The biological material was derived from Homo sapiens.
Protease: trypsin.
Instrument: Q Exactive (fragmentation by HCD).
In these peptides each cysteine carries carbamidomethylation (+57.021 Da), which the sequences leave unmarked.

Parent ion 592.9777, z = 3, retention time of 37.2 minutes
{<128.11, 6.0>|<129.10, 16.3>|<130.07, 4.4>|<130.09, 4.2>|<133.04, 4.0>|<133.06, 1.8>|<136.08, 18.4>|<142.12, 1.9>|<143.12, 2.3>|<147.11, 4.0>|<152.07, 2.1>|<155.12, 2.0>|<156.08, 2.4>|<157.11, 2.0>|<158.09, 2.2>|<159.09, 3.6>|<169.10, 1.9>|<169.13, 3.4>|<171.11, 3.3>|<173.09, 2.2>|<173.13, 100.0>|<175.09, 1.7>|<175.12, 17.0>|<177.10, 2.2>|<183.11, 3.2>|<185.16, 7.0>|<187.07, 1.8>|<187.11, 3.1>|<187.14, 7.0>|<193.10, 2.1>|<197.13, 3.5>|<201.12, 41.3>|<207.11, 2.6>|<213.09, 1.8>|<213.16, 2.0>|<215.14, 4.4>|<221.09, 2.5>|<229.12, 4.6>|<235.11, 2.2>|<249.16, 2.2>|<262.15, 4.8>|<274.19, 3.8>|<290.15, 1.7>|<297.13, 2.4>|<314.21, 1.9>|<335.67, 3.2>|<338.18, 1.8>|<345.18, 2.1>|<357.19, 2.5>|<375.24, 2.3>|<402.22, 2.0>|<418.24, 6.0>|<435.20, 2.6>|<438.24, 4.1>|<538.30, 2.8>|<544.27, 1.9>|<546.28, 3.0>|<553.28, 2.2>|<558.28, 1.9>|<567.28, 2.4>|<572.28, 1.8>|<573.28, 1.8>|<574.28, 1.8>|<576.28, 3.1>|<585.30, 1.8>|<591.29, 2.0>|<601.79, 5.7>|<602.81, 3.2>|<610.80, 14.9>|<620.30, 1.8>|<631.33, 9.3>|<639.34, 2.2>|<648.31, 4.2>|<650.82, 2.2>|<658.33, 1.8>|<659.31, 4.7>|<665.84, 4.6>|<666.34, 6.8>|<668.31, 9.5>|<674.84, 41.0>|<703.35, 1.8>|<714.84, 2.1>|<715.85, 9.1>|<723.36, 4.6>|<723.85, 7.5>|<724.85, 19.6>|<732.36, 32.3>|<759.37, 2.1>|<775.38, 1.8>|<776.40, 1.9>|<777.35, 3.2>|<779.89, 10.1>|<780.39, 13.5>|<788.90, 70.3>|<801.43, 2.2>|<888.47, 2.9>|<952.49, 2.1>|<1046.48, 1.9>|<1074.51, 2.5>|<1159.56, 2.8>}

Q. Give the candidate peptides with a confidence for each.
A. TVLDSGISEVRSDRDK, probability 0.99

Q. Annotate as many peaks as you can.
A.
a2 173.13
y14(2+) 788.90
b2 201.12
y12(2+) 674.84
y13(2+) 732.36
y1-H2O 129.10
y14-NH3(2+) 780.39
y14-H2O(2+) 779.89
y11(2+) 631.33
y13-NH3(2+) 723.85
internal VL-CO 185.16
y12-NH3(2+) 666.34
y3 418.24
y12-H2O(2+) 665.84
internal LD 229.12
y13-H2O(2+) 723.36
y1-NH3 130.09
y7(2+) 438.24
y1 147.11
internal GI 171.11
b2-H2O 183.11
y10(2+) 602.81
y9(2+) 546.28
y9-NH3 1074.51
internal GI-CO 143.12
internal SGIS 345.18
y6-NH3 759.37
internal VL 213.16
y6 776.40
b3 314.21
b6 573.28
y5 620.30

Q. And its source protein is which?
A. Alpha-crystallin A chain (CRYAA, P02489), residues 55 to 70.

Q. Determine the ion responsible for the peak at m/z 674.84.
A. m/z 674.84 = y12(2+); the last 12 residues (SGISEVRSDRDK), charge 2+.

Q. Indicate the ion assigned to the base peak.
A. The identity of the m/z 173.13 peak is a2: the first 2 residues (TV), charge 1+, minus CO.